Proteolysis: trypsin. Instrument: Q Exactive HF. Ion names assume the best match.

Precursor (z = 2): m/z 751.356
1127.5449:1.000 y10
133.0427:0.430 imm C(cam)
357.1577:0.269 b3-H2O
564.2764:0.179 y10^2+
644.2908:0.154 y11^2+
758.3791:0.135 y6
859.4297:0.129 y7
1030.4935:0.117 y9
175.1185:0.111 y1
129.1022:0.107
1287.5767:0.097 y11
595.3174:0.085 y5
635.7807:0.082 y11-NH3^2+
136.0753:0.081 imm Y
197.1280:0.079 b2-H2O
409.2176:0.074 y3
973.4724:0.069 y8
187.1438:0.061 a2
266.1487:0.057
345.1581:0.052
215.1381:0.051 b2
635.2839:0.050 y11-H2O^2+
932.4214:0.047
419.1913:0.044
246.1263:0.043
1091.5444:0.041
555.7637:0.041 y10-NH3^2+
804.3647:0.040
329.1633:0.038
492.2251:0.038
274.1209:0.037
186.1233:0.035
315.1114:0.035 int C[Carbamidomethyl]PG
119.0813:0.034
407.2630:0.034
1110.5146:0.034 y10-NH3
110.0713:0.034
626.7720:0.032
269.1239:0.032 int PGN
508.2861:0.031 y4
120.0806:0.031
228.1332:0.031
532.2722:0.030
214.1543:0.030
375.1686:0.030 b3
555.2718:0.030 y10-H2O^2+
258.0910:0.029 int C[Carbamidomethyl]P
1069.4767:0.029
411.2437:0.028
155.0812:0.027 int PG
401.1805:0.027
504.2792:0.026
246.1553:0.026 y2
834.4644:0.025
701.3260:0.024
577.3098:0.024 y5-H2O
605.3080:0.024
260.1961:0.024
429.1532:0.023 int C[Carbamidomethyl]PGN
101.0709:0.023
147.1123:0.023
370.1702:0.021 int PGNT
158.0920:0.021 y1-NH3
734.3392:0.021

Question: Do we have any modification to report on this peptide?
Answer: Affirmative: carbamidomethylation on C3.

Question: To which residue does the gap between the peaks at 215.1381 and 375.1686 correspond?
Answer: The distance between the peaks is 160.0305, which fits the residue mass of cysteine (C) with carbamidomethylation, 160.0306.

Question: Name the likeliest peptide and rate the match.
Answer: LTC[Carbamidomethyl]PGNTYSVYAR [99%]

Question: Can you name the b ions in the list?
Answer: b2 and b3.